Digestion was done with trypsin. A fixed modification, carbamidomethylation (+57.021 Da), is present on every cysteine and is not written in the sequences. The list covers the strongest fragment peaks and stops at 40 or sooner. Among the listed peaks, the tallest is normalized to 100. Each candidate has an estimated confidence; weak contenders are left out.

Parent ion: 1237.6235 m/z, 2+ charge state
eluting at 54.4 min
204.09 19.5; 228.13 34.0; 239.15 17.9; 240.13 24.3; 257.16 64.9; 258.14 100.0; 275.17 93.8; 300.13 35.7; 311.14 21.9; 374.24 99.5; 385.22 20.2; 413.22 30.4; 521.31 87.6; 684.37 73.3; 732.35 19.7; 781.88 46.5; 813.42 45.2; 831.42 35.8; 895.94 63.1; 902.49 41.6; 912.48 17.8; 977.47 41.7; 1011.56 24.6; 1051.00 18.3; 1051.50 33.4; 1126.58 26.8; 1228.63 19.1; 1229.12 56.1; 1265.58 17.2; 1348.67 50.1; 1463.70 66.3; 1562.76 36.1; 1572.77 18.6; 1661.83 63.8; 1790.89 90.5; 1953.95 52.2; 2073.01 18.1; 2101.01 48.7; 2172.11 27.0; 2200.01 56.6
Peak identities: 275.17 is y2+ | 374.24 is y3+ | 521.31 is y4+ | 684.37 is y5+ | 813.42 is y6+ | 912.48 is y7+ | 1011.56 is y8+ | 1126.58 is y9+ | 1572.77 is y13+ | 300.13 is b3+ | 413.22 is b4+ | 902.49 is b8+ | 1348.67 is b12+ | 1463.70 is b13+ | 732.35 is b13++ | 1562.76 is b14+ | 781.88 is b14++ | 1661.83 is b15+ | 831.42 is b15++ | 1790.89 is b16+ | 895.94 is b16++ | 1953.95 is b17+ | 977.47 is b17++ | 2101.01 is b18+ | 1051.00 is b18++ | 257.16 is y2-H2O+ | 258.14 is y2-NH3+ | 385.22 is a4+ | 2073.01 is a18+ | 1228.63 is precursor-H2O++ | 1229.12 is precursor-NH3++ | 228.13 is internal NI | 311.14 is internal YF | 1051.50 is b18++ isotope
Peptide: GQNILGYRPYADDVVEYFVQK [near certain, 99%]
Chemical formula: C114H168N28O34; Calculated monoisotopic mass: 2473.2278 Da; Precursor mass error: +1.9 ppm; Share of listed intensity explained: 91%; Bond coverage: 11 of 20; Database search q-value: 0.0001; Measured neutral mass: 2473.232 Da; Residues the ladder does not order: G1-N3, L5-R8, P9-D12, Q20-K21